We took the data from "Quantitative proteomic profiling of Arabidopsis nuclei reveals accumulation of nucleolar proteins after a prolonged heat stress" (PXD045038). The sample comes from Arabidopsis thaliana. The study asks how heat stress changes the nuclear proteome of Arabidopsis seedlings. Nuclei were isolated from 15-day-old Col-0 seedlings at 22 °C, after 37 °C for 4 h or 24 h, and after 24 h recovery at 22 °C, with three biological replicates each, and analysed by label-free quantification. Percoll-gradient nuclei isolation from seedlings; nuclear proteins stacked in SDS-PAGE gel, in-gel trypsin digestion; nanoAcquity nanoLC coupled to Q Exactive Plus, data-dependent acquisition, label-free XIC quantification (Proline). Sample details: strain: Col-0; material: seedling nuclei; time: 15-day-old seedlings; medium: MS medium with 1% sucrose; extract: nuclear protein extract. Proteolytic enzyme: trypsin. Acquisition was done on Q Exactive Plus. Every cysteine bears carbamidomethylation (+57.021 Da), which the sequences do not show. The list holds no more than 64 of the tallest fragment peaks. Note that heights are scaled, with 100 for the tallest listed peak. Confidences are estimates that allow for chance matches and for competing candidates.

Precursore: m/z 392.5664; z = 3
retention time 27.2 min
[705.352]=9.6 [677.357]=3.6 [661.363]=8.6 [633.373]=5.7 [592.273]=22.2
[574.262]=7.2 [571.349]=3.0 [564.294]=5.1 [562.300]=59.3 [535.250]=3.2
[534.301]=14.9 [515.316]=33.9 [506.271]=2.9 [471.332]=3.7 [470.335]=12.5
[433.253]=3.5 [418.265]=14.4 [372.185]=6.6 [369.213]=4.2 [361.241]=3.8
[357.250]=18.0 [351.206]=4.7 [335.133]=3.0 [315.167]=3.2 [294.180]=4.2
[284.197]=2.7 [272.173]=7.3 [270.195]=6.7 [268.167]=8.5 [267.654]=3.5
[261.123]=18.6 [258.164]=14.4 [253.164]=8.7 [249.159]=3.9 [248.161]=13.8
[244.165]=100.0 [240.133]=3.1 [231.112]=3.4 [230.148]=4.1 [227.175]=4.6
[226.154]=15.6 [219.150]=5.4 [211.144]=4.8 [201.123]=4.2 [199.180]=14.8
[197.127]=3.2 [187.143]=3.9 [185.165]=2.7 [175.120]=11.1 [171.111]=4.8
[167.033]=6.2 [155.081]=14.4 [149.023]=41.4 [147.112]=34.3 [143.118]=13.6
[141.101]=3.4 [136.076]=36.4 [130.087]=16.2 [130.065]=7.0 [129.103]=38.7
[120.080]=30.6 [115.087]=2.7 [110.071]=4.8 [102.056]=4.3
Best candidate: LRYEVPGLTK
Match confidence: 99%
Elemental formula: C54H90N14O15 | Precursor error: +5.4 ppm | Backbone bonds with an ion: 8 of 9 | Measured neutral mass: 1174.677 Da | Order taken from the database: L1-R2
Peak labels: 147.112 (y1) | 248.161 (y2) | 361.241 (y3) | 418.265 (y4) | 515.316 (y5) | 258.164 (y5^2+) | 270.195 (b2) | 433.253 (b3) | 562.300 (b4) | 661.363 (b5) | 129.103 (y1-H2O) | 130.087 (y1-NH3) | 230.148 (y2-H2O) | 201.123 (y4-NH3^2+) | 249.159 (y5-H2O^2+) | 253.164 (b2-NH3) | 534.301 (a4) | 633.373 (a5) | 268.167 (internal PGL) | 369.213 (internal PGLT) | 102.056 (E immonium) | 136.076 (Y immonium)